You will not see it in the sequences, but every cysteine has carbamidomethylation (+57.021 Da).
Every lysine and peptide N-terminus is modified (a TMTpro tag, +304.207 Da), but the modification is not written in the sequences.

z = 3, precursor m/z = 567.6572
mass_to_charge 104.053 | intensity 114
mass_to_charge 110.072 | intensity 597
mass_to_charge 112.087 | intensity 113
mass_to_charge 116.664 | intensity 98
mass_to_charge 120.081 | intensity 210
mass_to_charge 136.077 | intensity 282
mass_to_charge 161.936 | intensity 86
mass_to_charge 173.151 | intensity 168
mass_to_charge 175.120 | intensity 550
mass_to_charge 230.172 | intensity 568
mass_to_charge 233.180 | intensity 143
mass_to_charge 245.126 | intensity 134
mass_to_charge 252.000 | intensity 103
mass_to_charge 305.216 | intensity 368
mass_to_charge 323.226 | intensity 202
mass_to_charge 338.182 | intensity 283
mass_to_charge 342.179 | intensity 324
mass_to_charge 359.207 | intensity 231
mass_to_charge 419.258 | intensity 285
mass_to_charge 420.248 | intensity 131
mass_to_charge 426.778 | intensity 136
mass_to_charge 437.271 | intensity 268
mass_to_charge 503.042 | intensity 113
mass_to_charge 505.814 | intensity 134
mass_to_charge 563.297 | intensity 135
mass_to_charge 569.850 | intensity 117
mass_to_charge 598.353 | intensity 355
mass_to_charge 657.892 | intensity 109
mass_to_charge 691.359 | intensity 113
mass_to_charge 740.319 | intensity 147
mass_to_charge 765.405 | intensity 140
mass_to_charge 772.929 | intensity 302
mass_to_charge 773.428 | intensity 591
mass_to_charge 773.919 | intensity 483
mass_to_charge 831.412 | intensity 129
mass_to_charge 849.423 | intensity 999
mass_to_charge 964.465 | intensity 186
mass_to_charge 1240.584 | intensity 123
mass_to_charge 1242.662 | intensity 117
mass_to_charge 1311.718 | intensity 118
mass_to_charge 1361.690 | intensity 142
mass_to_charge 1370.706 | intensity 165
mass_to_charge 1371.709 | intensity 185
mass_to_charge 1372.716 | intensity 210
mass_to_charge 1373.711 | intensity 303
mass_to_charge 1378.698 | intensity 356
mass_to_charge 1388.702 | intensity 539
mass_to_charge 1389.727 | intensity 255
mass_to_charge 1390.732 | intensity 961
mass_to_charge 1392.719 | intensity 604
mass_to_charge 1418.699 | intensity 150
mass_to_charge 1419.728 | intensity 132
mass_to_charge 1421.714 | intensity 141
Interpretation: KDSAQGFPSR
Confidence: 0.99
Other possibilities: none
PTMs: only the fixed ones; Calculated monoisotopic mass: 1699.9503 Da; Protein match: Protein piccolo (Pclo, Q9QYX7); Residues: 1416-1425
Matched peaks: y8 849.42, y1 175.12, whole tag 305.22, b6^2 598.35, y3-NH3 342.18, y3 359.21, immonium F 120.08, y9 964.47, b2^2 426.78, y5 563.30, b4^2 505.81, y2-NH3 245.13, y8-H2O 831.41, b5^2 569.85, immonium R-NH3 112.09, y6 691.36

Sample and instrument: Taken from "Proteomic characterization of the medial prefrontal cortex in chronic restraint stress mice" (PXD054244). Taxonomy: Mus musculus. Experimental condition: material: medial prefrontal cortex. The proteins underwent trypsin digestion. Tandem mass spectra were obtained on Orbitrap Fusion Lumos.